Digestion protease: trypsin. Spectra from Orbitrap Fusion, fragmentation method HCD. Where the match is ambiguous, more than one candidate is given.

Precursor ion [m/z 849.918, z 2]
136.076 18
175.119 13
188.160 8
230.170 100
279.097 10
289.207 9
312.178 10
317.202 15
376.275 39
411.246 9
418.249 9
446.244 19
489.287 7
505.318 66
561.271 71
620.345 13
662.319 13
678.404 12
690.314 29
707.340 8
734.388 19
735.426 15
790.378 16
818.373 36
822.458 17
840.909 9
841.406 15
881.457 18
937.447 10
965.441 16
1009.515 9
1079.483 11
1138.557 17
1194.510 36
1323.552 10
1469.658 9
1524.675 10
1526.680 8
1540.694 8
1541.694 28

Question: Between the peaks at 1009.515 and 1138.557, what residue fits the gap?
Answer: The gap equals 129.042 and corresponds to glutamate (E), which has a residue mass of 129.043.

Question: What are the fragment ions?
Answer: 230.170 = cleaved tag | 289.207 = a1 | 317.202 = b1 | 376.275 = y1 | 418.249 = a2 | 446.244 = b2 | 505.318 = y2 | 561.271 = b3 | 620.345 = y3 | 662.319 = a4 | 690.314 = b4 | 734.388 = y4 | 790.378 = a5 | 818.373 = b5 | 840.909 = parent-H2O++ | 841.406 = parent-NH3++ | 881.457 = y5 | 937.447 = a6 | 965.441 = b6 | 1009.515 = y6 | 1079.483 = b7 | 1138.557 = y7 | 1194.510 = b8 | 1323.552 = b9

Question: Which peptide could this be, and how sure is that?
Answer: (+229.16)-SEDEQFNDEK(+229.16)
Confidence in the match: confident

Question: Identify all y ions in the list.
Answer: y1, y2, y3, y4, y5, y6 and y7.

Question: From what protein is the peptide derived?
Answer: Protein Mo25 (Mo25, P91891), residues 314 to 323.

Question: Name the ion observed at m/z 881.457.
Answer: For m/z 881.457, the assignment is y5: the last 5 residues (FNDEK), charge 1+.